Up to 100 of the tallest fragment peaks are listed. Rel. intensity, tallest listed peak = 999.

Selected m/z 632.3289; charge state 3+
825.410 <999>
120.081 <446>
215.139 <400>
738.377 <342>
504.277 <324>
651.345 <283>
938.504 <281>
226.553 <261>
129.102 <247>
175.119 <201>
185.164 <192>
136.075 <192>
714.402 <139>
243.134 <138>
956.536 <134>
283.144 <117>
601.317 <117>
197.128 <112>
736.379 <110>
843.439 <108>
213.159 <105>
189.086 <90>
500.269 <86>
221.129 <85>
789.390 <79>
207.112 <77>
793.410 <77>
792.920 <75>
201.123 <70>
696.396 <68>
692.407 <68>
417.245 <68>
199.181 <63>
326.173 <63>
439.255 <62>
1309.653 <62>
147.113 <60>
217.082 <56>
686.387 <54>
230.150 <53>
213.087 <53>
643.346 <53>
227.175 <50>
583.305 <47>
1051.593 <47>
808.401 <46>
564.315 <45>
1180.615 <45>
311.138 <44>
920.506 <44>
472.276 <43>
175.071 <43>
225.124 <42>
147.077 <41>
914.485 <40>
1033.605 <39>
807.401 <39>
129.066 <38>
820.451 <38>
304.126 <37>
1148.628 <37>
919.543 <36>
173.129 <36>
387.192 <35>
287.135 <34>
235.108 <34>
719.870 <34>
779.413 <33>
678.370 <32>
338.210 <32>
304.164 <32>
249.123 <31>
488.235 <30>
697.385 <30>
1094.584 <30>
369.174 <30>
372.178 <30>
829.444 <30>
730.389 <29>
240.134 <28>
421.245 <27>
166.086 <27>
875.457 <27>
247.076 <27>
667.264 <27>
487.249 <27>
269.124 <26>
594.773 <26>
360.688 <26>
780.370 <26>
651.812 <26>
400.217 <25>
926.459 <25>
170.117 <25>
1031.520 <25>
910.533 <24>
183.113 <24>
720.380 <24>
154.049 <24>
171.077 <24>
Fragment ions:
* 175.119 = y1
* 304.164 = y2
* 417.245 = y3
* 564.315 = y4
* 692.407 = y5
* 1033.605 = y8
* 1148.628 = y9
* 643.346 = y10++
* 736.379 = y12++
* 792.920 = y13++
* 583.305 = y14+++
* 311.138 = b2
* 287.135 = y2-NH3
* 400.217 = y3-NH3
* 283.144 = a2
* 120.081 = Imm-F
* 136.075 = Imm-Y
Top candidate: FYIGEHDDIIKFIER - 0.99
Formula: C89H131N21O25
Calculated monoisotopic mass: 1893.9625 Da
Share of listed intensity explained: 19%
Cleavages seen: 11 of 14
Source protein: Methyl-accepting chemotaxis protein (Ferpe_1479, H9UDF5)
Apparently also in the isolation window: EILTKEELISSFSLER, charge 3, m/z 632.01; its peaks: b2 243.134, y4 504.277, y5 651.345, b6 714.402, y6 738.377, y7 825.410, b7 843.439, y10 1180.615, y11 1309.653

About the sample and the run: The sample analysed here came from Fervidobacterium pennivorans DSM 9078. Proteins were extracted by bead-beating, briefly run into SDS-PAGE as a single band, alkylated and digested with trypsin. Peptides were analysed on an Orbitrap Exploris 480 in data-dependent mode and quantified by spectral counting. Conditions of this sample: strain: DSM 9078; genome: CP003260. Proteins were proteolysed with trypsin. The peptides were measured on Orbitrap Exploris 480.